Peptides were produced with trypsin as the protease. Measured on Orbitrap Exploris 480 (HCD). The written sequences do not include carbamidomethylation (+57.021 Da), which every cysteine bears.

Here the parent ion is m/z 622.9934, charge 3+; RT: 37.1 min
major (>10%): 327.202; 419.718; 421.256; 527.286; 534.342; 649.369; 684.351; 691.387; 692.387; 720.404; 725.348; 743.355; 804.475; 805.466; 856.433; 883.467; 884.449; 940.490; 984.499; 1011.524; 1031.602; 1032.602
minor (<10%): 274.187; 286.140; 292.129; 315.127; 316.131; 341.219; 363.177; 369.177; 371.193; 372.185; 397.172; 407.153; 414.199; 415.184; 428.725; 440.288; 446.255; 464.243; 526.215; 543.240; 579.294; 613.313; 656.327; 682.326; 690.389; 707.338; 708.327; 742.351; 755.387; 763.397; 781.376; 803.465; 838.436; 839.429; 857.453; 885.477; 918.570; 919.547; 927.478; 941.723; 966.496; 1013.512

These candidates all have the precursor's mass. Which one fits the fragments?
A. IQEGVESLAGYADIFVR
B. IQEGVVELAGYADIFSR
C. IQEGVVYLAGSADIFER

A fits best.

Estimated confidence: 99%
Fragment ions: 274.19 is y2, 286.14 is internal-EGV, 292.13 is internal-AGY, 315.13 is internal-QEG, 371.19 is b3, 414.20 is internal-QEGV, 415.18 is internal-EGVE, 421.26 is y3, 527.29 is b5, 534.34 is y4, 649.37 is y5, 656.33 is b6, 720.40 is y6, 725.35 is b7-18, 743.36 is b7, 838.44 is b8-18, 856.43 is b8, 883.47 is y7, 927.48 is b9, 940.49 is y8, 966.50 is b10-18, 984.50 is b10, 1011.52 is y9
Looks chimeric with: LVNLILMDAIK (2+, m/z 621.88): 327.20 is b3, 440.29 is b4, 690.39 is y6, 803.47 is y7